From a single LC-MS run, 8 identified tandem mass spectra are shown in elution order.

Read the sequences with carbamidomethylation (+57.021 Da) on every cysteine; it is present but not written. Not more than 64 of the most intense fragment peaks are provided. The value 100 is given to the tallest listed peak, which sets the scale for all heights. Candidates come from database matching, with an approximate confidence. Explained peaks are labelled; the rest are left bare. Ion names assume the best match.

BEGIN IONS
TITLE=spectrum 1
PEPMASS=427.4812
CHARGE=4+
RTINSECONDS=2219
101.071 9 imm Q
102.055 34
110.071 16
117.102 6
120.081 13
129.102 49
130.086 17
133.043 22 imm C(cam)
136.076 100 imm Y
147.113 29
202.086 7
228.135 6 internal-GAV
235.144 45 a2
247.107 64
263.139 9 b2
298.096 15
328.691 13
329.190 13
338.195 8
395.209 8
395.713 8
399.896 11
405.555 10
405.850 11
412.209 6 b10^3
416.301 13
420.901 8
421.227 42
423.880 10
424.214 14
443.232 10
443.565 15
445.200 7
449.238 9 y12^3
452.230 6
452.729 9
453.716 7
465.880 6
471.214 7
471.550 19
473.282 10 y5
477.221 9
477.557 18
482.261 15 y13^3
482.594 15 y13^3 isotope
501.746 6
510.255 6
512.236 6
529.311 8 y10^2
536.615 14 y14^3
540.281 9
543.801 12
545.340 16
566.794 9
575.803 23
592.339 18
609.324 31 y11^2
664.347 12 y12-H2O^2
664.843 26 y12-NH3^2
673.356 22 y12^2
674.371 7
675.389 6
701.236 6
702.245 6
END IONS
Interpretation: VYVQCVNKDKGAVAR - highly likely, 90%

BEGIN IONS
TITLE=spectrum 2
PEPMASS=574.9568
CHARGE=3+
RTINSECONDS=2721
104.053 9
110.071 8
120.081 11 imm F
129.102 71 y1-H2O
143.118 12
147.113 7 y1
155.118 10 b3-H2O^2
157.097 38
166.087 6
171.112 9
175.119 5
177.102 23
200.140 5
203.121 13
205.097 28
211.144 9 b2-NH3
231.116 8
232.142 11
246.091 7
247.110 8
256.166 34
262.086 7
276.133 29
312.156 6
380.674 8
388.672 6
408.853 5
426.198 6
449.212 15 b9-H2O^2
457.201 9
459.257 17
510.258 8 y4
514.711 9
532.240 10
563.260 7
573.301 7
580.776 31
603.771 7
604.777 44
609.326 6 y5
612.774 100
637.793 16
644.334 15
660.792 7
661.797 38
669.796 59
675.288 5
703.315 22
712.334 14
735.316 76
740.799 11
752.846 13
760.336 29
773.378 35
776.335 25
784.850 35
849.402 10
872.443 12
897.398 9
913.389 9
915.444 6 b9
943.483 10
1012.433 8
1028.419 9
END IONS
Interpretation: KVVTGEGEDAQVSFEK - highly likely, 90%
Likely co-fragmented peptide: GVVM[Oxidation]NPVDHPMGGGEGR [z=3] - b2 157.097, y1 175.119, y2 232.142, b3 256.166, y8 760.336, y9 897.398, y10 1012.433

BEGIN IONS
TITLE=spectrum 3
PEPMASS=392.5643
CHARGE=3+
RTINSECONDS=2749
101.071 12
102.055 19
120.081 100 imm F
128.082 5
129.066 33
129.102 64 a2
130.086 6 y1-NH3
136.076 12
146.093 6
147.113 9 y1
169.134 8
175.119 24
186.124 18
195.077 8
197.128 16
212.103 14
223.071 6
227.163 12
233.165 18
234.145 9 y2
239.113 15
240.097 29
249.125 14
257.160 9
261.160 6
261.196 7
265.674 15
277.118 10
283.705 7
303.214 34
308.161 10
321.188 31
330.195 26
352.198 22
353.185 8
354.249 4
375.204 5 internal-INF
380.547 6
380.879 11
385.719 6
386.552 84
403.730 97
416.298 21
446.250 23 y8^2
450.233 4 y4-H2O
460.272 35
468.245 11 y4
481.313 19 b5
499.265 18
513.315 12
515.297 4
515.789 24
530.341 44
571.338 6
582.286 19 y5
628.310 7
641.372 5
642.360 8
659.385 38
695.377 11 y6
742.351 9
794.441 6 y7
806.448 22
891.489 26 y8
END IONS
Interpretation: VGKPVINFSSK - almost certain, 99%
Likely co-fragmented peptide: QQLFENIKR [z=3] - y1 175.119, y2 303.214, y3 416.298, y4 530.341, y5 659.385, y6 806.448

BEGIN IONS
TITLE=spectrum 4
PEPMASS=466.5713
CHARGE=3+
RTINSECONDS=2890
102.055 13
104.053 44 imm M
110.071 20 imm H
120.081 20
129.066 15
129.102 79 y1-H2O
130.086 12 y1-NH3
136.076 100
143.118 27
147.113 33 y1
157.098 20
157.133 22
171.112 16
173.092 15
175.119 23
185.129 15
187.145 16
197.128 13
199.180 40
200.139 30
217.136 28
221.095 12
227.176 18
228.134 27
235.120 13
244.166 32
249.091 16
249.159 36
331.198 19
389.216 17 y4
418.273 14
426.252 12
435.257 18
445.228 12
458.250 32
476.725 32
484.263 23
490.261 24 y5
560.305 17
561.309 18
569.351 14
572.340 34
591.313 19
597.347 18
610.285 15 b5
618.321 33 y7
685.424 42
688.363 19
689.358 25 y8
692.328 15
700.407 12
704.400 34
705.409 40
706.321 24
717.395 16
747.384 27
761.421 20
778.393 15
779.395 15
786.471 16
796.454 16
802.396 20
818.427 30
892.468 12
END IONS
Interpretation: MPHMLVAGATGQGK - almost certain, 99%
Likely co-fragmented peptide: M[Oxidation]TIQLSPK [z=2] - y2 244.166, b2 249.091, y3 331.198, y5 572.340, y6 685.424, y7 786.471

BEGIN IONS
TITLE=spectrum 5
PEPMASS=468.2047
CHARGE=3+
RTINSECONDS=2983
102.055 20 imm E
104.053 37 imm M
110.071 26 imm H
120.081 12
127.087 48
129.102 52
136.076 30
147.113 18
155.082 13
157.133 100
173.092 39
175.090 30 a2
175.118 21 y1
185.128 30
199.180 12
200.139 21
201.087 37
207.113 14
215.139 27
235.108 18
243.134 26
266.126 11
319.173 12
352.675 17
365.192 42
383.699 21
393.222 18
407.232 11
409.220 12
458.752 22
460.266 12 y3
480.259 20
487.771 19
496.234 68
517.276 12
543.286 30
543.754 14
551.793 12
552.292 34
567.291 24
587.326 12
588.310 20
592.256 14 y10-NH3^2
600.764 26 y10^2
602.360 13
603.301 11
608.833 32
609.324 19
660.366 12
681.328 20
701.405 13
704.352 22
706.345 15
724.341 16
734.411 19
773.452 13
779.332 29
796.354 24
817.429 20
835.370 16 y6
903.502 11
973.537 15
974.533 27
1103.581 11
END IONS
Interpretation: AMNGGHEMDWVR - highly likely, 90%
Likely co-fragmented peptide: HGAVMIDNSSAFR [z=3] - b3 266.126, b4 365.192, y3 393.222, y4 480.259, b5 496.234, y5 567.291, y6 681.328, b7 724.341, y7 796.354

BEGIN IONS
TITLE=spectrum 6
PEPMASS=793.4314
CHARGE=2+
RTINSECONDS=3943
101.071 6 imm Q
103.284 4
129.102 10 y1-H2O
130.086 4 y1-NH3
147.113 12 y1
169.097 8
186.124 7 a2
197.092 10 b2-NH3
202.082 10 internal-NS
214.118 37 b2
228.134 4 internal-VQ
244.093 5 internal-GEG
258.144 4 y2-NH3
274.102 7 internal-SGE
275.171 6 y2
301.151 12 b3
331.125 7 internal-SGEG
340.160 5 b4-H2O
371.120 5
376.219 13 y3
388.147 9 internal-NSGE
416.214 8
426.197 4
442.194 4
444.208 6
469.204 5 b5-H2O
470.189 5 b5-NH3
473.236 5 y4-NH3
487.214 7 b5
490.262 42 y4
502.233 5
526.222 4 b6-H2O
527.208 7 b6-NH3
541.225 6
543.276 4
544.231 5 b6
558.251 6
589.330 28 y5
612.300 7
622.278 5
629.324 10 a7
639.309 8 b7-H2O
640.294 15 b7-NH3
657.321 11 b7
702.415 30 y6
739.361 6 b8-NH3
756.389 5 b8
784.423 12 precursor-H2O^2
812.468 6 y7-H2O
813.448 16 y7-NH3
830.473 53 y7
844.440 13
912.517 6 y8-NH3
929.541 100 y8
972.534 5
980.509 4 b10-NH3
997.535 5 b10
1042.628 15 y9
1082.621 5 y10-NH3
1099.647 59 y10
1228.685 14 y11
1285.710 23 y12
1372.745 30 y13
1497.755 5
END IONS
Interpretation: VNSGEGIVQLVNTQK - almost certain, 98%

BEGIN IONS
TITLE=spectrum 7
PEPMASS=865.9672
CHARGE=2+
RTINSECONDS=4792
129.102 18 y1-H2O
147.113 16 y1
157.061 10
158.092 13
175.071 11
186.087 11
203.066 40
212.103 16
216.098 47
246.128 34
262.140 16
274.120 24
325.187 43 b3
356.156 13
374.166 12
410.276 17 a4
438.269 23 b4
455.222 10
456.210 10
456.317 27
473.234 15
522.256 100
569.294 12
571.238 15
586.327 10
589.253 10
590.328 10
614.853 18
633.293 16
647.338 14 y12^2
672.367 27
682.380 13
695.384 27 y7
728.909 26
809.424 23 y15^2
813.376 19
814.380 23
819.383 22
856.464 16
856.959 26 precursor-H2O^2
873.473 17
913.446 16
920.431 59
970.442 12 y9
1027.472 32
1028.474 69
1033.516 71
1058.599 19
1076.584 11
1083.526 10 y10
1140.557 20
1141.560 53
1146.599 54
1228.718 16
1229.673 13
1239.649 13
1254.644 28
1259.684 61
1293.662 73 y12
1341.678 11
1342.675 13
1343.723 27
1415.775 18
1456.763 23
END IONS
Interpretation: IPNLPIICDPSHIGGK - highly likely, 90%
Likely co-fragmented peptide: NTTGVLLLTNDGDLASK [z=2] - b2 216.098, b4 374.166, b5 473.234, y8 819.383, y9 920.431, y10 1033.516, y11 1146.599, y12 1259.684, y14 1415.775

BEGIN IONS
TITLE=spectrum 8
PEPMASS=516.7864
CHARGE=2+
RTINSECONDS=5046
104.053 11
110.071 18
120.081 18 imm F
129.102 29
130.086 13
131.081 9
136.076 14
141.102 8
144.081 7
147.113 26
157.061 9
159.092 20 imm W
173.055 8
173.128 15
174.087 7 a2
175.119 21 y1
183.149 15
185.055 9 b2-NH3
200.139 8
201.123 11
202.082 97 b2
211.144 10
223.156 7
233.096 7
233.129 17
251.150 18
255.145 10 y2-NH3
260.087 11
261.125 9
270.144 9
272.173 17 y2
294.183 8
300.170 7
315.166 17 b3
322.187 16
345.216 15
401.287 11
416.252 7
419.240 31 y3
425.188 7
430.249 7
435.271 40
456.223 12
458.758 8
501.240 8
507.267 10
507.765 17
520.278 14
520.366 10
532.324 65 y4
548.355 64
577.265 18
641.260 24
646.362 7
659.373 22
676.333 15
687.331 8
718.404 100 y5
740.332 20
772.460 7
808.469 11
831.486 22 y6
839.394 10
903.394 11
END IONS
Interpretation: SNIWIFPR - almost certain, 99%
Likely co-fragmented peptide: HLALLPYVTDMM[Oxidation]K [z=3] - y1 147.113, b2 251.150, b3 322.187, y3 425.188, b4 435.271, b5 548.355, y5 641.260, y6 740.332, b7 808.469, y7 903.394

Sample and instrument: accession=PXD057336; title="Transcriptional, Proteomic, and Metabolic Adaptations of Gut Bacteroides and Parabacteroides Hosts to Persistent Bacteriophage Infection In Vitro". Digestion of the proteins employed trypsin. Precursors were fragmented using HCD; instrument: Orbitrap Exploris 480.